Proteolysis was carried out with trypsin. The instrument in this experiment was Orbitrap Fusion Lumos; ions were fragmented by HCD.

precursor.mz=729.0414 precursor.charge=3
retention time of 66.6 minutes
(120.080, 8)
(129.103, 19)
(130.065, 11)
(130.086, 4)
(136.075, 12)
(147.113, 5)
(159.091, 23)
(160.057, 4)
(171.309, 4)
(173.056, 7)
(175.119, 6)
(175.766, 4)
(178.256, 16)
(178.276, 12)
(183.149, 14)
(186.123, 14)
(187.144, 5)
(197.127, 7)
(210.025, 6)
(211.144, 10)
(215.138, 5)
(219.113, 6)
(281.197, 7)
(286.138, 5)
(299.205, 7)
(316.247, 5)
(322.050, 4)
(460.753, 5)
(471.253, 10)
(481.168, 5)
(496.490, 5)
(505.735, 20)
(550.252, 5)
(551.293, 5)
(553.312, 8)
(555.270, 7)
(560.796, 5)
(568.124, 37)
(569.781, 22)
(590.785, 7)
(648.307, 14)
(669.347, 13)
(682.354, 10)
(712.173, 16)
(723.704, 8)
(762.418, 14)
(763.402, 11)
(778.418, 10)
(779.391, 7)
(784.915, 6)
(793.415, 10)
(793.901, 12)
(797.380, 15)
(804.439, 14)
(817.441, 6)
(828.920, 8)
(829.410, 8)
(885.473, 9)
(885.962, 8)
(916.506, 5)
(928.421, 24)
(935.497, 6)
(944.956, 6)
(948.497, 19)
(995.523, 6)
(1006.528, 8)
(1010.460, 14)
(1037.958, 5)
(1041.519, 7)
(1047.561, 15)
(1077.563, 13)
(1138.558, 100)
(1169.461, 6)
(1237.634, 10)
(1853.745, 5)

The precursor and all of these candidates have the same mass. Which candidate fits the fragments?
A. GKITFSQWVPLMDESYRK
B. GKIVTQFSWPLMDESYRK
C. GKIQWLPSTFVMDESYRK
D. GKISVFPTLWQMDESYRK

(A)
Matches among the b and y ions: 14 for A, 11 for B, 7 for C and 7 for D.

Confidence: almost certain
Annotation: 1138.558 (y9); 928.421 (y7); 159.091 (immonium W); 569.781 (y9^2+); 129.103 (y1-H2O); 948.497 (b8); 797.380 (y6); 1047.561 (b9); 186.123 (b2); 762.418 (b7); 136.075 (immonium Y); 1237.634 (y10); 682.354 (y5); 120.080 (immonium F); 553.312 (y4); 1041.519 (y8); 281.197 (b3-H2O); 299.205 (b3); 147.113 (y1); 130.086 (y1-NH3)